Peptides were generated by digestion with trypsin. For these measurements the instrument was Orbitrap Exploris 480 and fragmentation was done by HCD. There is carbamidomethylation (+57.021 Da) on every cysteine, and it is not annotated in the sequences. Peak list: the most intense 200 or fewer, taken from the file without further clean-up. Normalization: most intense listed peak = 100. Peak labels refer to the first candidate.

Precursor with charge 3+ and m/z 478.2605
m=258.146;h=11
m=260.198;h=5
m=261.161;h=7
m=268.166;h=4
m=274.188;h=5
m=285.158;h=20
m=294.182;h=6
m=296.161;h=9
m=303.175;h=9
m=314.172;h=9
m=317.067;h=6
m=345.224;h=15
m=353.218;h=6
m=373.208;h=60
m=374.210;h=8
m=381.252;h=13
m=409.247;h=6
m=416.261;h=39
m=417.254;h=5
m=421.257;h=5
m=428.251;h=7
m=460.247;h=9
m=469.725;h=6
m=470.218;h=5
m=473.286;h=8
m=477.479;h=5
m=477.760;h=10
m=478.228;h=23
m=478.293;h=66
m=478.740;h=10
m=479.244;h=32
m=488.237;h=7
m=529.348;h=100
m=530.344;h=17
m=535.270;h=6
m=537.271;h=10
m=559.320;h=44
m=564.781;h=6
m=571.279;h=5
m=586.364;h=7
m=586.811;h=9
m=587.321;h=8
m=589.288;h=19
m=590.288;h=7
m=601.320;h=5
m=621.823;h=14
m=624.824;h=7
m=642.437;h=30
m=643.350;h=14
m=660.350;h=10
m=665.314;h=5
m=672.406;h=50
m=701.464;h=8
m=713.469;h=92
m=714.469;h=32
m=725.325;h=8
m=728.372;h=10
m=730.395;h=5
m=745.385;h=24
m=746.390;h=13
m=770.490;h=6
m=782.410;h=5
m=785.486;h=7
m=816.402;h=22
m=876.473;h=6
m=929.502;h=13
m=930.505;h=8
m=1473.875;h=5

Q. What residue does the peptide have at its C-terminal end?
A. It is lysine (K).

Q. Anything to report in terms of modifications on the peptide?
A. No reportable modification.

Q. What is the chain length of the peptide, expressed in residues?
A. 13 residues.

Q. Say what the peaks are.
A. 373.208 = y3 | 488.237 = y4 | 589.288 = y5 | 745.385 = y7 | 816.402 = y8 | 929.502 = y9 | 586.811 = y11^2 | 643.350 = y12^2 | 261.161 = b2 | 258.146 = y2-H2O | 470.218 = y4-H2O | 571.279 = y5-H2O | 428.251 = internal DKLA | 374.210 = y3 iso1 | 590.288 = y5 iso1 | 746.390 = y7 iso1 | 930.505 = y9 iso1

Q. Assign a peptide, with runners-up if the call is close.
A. FLDKLAGVTDPEK - 99%
Further peaks fit a co-eluting peptide: GNIIVDLGR (2+, m/z 478.78): 285.158 = b3 | 345.224 = y3 | 559.320 = y5 | 672.406 = y6 | 785.486 = y7